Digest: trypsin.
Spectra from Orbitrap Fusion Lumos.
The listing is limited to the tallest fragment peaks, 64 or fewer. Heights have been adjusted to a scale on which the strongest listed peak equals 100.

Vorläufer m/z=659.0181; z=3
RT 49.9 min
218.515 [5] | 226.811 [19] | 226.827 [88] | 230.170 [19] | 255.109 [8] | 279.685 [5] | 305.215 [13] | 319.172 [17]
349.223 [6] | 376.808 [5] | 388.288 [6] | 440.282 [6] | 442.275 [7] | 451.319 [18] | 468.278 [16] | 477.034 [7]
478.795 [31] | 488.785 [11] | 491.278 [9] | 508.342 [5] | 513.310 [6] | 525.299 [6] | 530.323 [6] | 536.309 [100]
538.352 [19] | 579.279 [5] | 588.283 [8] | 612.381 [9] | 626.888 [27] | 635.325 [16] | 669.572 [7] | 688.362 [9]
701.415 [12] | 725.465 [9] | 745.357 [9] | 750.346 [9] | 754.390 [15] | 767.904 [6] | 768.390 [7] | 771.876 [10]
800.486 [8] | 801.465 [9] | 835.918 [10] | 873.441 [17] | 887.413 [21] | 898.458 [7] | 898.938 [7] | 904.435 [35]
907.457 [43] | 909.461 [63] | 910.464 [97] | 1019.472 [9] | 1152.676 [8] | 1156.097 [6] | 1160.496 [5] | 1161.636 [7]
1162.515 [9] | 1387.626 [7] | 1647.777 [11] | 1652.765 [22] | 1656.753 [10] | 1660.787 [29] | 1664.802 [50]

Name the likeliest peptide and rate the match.
(+304.21)-YGYTDDRVYSK(+304.21)
Assignment confidence: 0.99
Next best: none

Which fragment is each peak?
intact tag 305.22
a1 440.28
y1 451.32
b1 468.28
y5^2+ 478.80
b2 525.30
y6^2+ 536.31
y2 538.35
b7-H2O^2+ 579.28
b7^2+ 588.28
b3 688.36
y3 701.42
y10^2+ 754.39
y4 800.49
b5 904.44
b6 1019.47